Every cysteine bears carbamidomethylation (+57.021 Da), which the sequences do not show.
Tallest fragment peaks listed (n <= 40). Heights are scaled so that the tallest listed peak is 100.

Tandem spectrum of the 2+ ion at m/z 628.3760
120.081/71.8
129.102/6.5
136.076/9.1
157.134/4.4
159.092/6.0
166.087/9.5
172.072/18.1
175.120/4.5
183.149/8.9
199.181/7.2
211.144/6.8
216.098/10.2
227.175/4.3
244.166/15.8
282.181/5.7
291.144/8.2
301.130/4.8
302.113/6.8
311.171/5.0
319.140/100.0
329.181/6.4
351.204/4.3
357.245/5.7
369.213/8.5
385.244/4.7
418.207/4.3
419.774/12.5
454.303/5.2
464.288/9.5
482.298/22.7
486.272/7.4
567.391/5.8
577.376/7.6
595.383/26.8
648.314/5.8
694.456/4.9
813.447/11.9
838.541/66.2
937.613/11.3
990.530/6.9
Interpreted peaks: y2 (244.166) | y8 (838.541) | y8^2 (419.774) | y9 (937.613) | b2 (172.072) | b3 (319.140) | b4 (418.207) | y1-H2O (129.102) | b3-H2O (301.130) | b3-NH3 (302.113) | a3 (291.144) | int PI-CO (183.149) | int II-CO (199.181) | int PI (211.144) | int II (227.175) | int PIGT (369.213) | int IGTI (385.244) | int PIGTI (482.298) | int PIGTII (595.383) | F immonium (120.081)
Peptide matches:
1. NGFVPIGTIIPK	90%
Modified residues: none
Explained intensity: 75%
Bond coverage: 4 of 11
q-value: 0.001
Protein: Cuticular protein 47Eb (Cpr47Eb, Q7K0A2)
Observed mass: 1254.737 Da

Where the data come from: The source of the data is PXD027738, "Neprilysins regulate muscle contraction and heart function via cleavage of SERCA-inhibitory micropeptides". Origin (species): Drosophila melanogaster. The study asks how the Drosophila endopeptidase Neprilysin 4 (Nep4) regulates SERCA-inhibitory Sarcolamban micropeptides, and through them muscle contraction and heart function. In this dataset, anti-GFP pull-downs from third instar larvae expressing GFP-tagged Nep4 in muscle were run to find interaction partners. Label-free quantification was planned against GFP-only control genotypes. Sample conditions: material: third instar larvae; genotype: mef2-Gal4 > UAS-Nep4A::roGFP (muscle overexpression of GFP-tagged Nep4); treatment: bait: Nep4A::roGFP; extract: anti-GFP pull-down, on-bead tryptic digest. For digestion, trypsin was used. Measured on Q Exactive.